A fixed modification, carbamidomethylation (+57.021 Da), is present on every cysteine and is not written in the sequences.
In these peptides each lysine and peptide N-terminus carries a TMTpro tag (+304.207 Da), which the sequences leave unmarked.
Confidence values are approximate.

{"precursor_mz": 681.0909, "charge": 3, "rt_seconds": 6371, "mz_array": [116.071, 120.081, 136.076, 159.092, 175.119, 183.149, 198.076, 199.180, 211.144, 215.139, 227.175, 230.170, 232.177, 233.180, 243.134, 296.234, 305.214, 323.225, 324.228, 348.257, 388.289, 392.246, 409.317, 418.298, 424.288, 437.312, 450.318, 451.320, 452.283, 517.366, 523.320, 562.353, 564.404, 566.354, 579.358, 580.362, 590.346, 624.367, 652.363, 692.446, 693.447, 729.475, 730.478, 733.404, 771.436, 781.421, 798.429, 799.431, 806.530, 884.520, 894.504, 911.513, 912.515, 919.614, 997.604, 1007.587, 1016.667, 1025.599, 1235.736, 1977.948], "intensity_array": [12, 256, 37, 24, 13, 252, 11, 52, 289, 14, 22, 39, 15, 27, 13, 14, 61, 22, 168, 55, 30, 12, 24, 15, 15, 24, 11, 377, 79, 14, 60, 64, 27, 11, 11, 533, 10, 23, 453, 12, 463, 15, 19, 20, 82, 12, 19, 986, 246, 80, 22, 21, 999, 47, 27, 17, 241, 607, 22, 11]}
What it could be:
#1 FAEFLLPLLIEK (very strong)
Mods: only the fixed ones; Theoretical neutral mass: 2040.2520 Da; Precursor error: -0.6 ppm; Precursor neutral mass: 2040.251 Da
Fragment annotation:
F immonium 120.081
int(LP-CO) 183.149
int(LL-CO) 199.180
int(LP) 211.144
int(IE-CO) 215.139
int(LL) 227.175
int(IE) 243.134
tag ion 305.214
int(LLP) 324.228
a1 424.288
int(LLPL) 437.312
y1 451.320
b1 452.283
b2 523.320
y2-H2O 562.353
int(PLLIE) 566.354
y2 580.362
a3 624.367
b3 652.363
y3 693.447
a4 771.436
b4-H2O 781.421
b4 799.431
y4 806.530
a5 884.520
b5-H2O 894.504
b5 912.515
y5 919.614
a6 997.604
b6-H2O 1007.587
y6 1016.667
b6 1025.599
b8 1235.736

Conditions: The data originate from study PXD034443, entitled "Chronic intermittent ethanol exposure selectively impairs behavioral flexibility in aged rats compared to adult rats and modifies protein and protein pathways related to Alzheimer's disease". Organism(s): Rattus norvegicus. Experimental condition: material: hippocampus; time: aged (70 weeks old at start); tmt mix: ethanol gavage and water gavage rats; fraction: 24. The protease here was trypsin. Data were collected on Q Exactive HF.